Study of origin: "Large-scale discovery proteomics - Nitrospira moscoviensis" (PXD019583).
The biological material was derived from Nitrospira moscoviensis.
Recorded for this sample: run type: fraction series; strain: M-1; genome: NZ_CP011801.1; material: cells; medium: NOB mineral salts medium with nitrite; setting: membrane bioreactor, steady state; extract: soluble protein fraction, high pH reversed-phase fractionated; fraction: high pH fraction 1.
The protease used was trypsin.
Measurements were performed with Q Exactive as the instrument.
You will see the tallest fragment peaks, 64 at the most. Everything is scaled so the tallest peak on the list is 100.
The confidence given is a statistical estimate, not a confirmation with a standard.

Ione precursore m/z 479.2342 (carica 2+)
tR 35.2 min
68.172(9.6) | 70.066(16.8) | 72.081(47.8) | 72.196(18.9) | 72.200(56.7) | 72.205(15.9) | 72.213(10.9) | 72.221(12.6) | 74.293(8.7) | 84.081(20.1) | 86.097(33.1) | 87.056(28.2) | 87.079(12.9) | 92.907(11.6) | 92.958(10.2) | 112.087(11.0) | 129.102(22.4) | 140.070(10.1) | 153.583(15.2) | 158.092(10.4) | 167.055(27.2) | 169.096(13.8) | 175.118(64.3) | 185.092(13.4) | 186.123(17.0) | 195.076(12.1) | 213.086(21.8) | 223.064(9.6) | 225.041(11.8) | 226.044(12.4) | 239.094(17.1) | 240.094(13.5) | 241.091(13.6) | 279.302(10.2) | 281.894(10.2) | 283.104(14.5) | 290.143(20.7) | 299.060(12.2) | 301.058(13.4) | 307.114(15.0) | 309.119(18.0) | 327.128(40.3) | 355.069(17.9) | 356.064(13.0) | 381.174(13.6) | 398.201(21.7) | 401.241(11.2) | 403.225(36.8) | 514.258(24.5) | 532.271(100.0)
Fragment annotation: 175.118 [y1 +R], 290.143 [y2 +D], 403.225 [y3 +L], 532.271 [y4 +E], 213.086 [b2 +[-17.0265]-QT], 327.128 [b3 +N], 158.092 [y1-NH3], 514.258 [y4-H2O], 195.076 [b2-H2O], 309.119 [b3-H2O], 185.092 [a2], 72.081 [imm. V], 86.097 [imm. L/I], 87.056 [imm. N], 112.087 [imm. R-NH3]
Rank 1: [-17.0265]-QTNVELDR
Posterior probability: 99%
PTMs: cyclisation to pyroglutamate on the N-terminus | Elemental formula: C39H64N12O16 | Calculated mass: 956.4563 Da | Explained intensity: 47% | Bond coverage: 6 of 7 | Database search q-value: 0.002 | From protein: histidine kinase (NITMOv2_1112, A0A0K2G9B4) | Taxon: Nitrospira moscoviensis | Precursor neutral mass: 956.454 Da | Order not fixed by the main ion series: Q1-T2